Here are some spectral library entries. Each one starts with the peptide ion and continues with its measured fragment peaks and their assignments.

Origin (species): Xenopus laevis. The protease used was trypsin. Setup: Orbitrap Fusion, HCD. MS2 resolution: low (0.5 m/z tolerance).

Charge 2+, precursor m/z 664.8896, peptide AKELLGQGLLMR
> (129.04 94)
> (136.10 21)
> (169.13 15)
> (175.10 15) <y1>
> (183.09 59) <b2-NH3>
> (199.06 14)
> (200.12 30) <b2>
> (211.11 22)
> (214.06 15)
> (215.10 17)
> (240.01 17)
> (243.07 23)
> (328.16 12)
> (329.15 22) <b3>
> (399.18 16) <b8++>
> (436.80 12)
> (442.22 20) <b4>
> (512.23 13) <b10++>
> (527.30 16) <a5>
> (555.32 13) <b5>
> (589.34 19) <y5>
> (629.45 14) <y11++>
> (643.27 21)
> (656.00 15) <precursor-H2O++>
> (683.39 12)
> (774.28 100) <y7>
> (775.34 54) <y7 isotope>
> (780.36 12) <b8-NH3>
> (799.04 31)
> (856.41 17)
> (872.40 48)
> (887.45 58) <y8>
> (888.46 31) <y8 isotope>
> (891.73 32)
> (892.38 33) <b9-H2O>
> (948.30 13)
> (1000.52 38) <y9>
> (1001.51 22) <y9 isotope>
> (1129.58 52) <y10>
> (1130.64 40) <y10 isotope>
Probability: 99%

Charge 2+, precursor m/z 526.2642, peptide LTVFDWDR
> (129.11 25)
> (136.03 32)
> (175.09 41) <y1>
> (187.14 60) <a2>
> (197.07 37) <b2-H2O>
> (199.17 24)
> (201.11 9)
> (215.13 35) <b2>
> (216.18 8)
> (219.14 16)
> (296.19 16) <b3-H2O>
> (297.13 9)
> (302.10 6)
> (326.90 5)
> (362.09 5)
> (416.05 5)
> (459.19 5) <y3-NH3>
> (468.16 10)
> (476.18 64) <y3>
> (477.12 15) <y3 isotope>
> (564.24 6)
> (591.19 42) <y4>
> (592.20 18) <y4 isotope>
> (642.24 6)
> (692.20 8)
> (708.39 19)
> (709.32 8)
> (738.27 100) <y5>
> (739.26 56) <y5 isotope>
> (742.39 7)
> (786.73 6)
> (805.23 7)
> (821.41 8)
> (837.39 81) <y6>
> (838.36 43) <y6 isotope>
> (938.39 31) <y7>
> (939.35 28)
> (948.41 6)
> (949.45 8)
> (960.47 6)
Probability: 99%

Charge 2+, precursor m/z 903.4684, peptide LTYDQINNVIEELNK
> (129.07 78) <y1-H2O>
> (130.12 33)
> (136.04 100) <Imm-Y>
> (147.09 37) <y1>
> (187.18 35) <a2>
> (197.17 26) <b2-H2O>
> (215.22 43) <b2>
> (227.19 25)
> (235.05 27)
> (244.10 34) <y2-NH3>
> (261.17 38) <y2>
> (263.13 25)
> (374.22 30) <y3>
> (407.18 33)
> (503.30 38) <y4>
> (504.33 23)
> (614.15 32)
> (632.23 44) <y5>
> (704.50 23)
> (745.29 32) <y6>
> (746.44 25)
> (757.11 31)
> (780.45 21)
> (784.91 23)
> (824.49 20)
> (835.37 24)
> (847.96 21)
> (870.80 33)
> (881.01 27)
> (927.10 29)
> (1015.66 20)
> (1026.13 21)
> (1044.05 22)
> (1072.59 59) <y9>
> (1073.44 53)
> (1137.60 46)
> (1153.57 22)
> (1161.20 28)
> (1182.82 22)
> (1185.57 52) <y10>
Probability: 99%